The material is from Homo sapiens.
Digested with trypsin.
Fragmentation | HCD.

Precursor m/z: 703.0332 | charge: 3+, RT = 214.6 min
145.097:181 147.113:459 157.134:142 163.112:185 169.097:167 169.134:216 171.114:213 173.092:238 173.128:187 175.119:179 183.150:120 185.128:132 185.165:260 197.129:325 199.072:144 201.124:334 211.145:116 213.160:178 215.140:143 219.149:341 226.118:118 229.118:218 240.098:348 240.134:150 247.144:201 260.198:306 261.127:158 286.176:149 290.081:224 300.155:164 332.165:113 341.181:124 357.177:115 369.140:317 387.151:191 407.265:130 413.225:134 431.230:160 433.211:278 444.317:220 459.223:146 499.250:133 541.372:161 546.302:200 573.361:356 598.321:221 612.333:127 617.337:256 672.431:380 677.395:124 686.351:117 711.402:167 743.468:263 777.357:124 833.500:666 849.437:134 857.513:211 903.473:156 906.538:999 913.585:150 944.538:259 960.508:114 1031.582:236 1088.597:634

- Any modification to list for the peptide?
  Yes. Present: oxidation on M4 and carbamidomethylation on C7.

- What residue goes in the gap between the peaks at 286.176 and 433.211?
  The gap is 147.035, which matches methionine (M) with oxidation, residue mass 147.035.

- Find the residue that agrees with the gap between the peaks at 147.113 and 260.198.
  The observed gap, 113.085, agrees with the residue mass of leucine or isoleucine (L/I), 113.084.

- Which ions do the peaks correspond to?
  147.113	y1 +K
260.198	y2 +I
444.317	y4 +AL
573.361	y5 +E
672.431	y6 +V
743.468	y7 +A
857.513	y8 +N
944.538	y9 +S
1031.582	y10 +S
1088.597	y11 +G
173.092	b2 +TA
286.176	b3 +L
433.211	b4 +M[Oxidation]
546.302	b5 +L
617.337	b6 +A
777.357	b7 +C[Carbamidomethyl]
145.097	a2
300.155	int(EIG)
332.165	int(ALM[Oxidation])

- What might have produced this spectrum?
  1. TALM[Oxidation]LAC[Carbamidomethyl]EIGSSNAVEALIK (almost certain, 99%)

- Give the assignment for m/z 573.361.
  Identity of m/z 573.361: y5 - the last 5 residues (EALIK), charge 1+.

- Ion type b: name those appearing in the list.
  b2, b3, b4, b5, b6 and b7.